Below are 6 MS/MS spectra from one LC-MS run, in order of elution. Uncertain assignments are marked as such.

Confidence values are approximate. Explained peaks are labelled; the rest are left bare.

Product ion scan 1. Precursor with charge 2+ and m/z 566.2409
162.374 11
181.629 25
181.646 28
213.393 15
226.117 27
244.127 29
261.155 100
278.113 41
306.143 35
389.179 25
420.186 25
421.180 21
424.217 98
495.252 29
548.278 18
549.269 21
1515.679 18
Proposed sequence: unknown

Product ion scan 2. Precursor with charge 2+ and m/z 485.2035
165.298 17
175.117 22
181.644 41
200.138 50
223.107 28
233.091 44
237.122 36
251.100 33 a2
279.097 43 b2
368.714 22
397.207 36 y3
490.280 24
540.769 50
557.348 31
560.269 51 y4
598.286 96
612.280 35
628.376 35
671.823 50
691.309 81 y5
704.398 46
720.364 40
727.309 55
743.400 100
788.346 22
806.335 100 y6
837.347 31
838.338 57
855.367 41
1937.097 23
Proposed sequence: YDMYSYK
Estimated confidence: 85%
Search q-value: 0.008

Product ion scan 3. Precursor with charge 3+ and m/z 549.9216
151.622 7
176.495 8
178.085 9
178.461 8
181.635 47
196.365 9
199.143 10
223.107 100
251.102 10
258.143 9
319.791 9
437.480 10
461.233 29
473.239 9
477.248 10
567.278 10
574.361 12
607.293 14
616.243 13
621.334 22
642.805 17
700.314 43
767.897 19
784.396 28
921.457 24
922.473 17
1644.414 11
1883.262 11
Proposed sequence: no reliable match

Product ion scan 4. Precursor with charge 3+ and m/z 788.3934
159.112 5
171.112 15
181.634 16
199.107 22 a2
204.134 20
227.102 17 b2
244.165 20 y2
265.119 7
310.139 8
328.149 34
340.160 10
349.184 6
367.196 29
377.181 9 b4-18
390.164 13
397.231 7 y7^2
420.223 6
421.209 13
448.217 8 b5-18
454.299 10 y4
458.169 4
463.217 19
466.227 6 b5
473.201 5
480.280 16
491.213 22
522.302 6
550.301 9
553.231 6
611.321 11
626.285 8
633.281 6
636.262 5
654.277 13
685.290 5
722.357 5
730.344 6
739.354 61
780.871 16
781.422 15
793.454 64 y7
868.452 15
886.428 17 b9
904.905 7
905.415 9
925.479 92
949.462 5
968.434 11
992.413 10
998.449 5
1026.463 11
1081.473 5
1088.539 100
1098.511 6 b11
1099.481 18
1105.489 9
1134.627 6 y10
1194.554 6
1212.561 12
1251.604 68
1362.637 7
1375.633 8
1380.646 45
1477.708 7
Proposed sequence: EPAPAPPPEPDMNNLPQNPIPK
Estimated confidence: 90%
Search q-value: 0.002

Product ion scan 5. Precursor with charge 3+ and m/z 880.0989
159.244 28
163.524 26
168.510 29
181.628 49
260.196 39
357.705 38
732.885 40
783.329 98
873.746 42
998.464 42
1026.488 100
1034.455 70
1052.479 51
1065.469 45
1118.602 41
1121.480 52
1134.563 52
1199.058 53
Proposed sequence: no peptide assigned

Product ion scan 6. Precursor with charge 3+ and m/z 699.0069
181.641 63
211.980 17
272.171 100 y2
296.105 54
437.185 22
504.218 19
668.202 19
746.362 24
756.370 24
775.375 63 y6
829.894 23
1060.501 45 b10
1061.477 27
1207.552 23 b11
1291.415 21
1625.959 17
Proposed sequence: IPPGTNTSEYFLPQYDPR
Estimated confidence: 60%

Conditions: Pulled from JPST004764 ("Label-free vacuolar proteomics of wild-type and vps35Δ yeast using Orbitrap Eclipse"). Taxon: Saccharomyces cerevisiae. The study asks which proteins, especially retromer cargoes, accumulate in the vacuole when the retromer subunit Vps35 is missing. Vacuoles were isolated from wild-type and vps35 deletion budding yeast grown to stationary phase and compared by label-free proteomics. The sample: strain: BY4741; material: isolated vacuoles; genotype: vps35 deletion; time: stationary phase. enzyme=trypsin. Instrument: Orbitrap Eclipse; fragmentation: HCD.